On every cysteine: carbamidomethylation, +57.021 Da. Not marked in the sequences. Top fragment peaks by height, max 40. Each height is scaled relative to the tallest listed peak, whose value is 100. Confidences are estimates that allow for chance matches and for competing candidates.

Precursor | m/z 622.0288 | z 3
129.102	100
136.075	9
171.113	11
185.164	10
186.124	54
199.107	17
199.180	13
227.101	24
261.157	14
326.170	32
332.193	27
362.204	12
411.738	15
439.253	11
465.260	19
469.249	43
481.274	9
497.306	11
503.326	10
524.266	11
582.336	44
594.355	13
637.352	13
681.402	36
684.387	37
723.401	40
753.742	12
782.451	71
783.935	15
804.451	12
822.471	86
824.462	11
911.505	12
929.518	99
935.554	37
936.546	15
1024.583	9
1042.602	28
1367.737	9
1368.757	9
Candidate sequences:
1) LGKPTPEVIFTVLHAGGK 0.99
Modified residues: none
Elemental formula: C87H142N22O23
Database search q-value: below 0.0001
Neutral mass: 1863.065 Da
Identified fragments: 129.102 -> y1-H2O, 171.113 -> b2, 186.124 -> y2-H2O, 199.107 -> int(PT), 227.101 -> int(PE), 261.157 -> y3, 326.170 -> int(PEV), 332.193 -> y4, 362.204 -> b7(2+), 411.738 -> b8(2+), 439.253 -> int(PEVI), 465.260 -> y9(2+), 469.249 -> y5, 497.306 -> b5, 582.336 -> y6, 594.355 -> b6, 637.352 -> int(PTPEVI), 681.402 -> y7, 684.387 -> y13(2+), 723.401 -> b7, 782.451 -> y8, 804.451 -> b8-H2O, 822.471 -> b8, 911.505 -> y9-H2O, 929.518 -> y9, 935.554 -> b9, 1024.583 -> y10-H2O, 1042.602 -> y10

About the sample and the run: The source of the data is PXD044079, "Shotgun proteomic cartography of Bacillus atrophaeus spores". The biological material was derived from Bacillus atrophaeus ATCC 9372. Digestion of the proteins employed trypsin. The measurements were made on Q Exactive HF.